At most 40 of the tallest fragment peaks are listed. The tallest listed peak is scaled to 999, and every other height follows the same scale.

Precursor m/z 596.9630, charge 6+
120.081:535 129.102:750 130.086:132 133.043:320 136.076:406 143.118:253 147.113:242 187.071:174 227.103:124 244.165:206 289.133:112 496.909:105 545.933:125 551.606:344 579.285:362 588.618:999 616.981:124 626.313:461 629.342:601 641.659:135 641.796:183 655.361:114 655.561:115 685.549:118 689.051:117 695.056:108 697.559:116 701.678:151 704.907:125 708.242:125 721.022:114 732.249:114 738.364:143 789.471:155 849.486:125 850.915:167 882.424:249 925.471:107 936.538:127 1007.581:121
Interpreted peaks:
immonium F: 120.081
y(1)-H2O: 129.102
y(1)-NH3: 130.086
immonium C(cam): 133.043
y(1): 147.113
internal EG: 187.071
internal PE: 227.103
b(12) 3+: 496.909
b(13) 3+: 545.933
b(14) 3+: 588.618
b(15) 3+: 626.313
y(10) 2+: 629.342
b(17) 3+: 701.678
y(14) 2+: 850.915
b(14) 2+: 882.424
What it could be:
1. FNVDRPRERASC(+57.02)FQIPEGC(+57.02)PSEIFRHLMK [0.90]
Modified residues: carbamidomethylation on C12 and carbamidomethylation on C19
Calculated monoisotopic mass: 3575.7337 Da
Error: +0.2 ppm
Intensity explained: 56%
Bonds covered: 7 of 28
Protein match: non-specific protein-tyrosine kinase (LOC113495033, A0A7E5VM51)
Location: 1055-1083
Species: Trichoplusia ni

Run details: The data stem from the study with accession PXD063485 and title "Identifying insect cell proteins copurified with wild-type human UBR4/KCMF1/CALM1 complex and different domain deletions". The sample originates from Trichoplusia ni. Recorded for this sample: strain: High Five cells; material: purified recombinant human UBR4/KCMF1/CALM1 complex with copurified insect proteins; extract: HisTrap affinity and size-exclusion purification. Digestion enzyme: trypsin. Which instrument and fragmentation? Orbitrap Exploris 480 and HCD.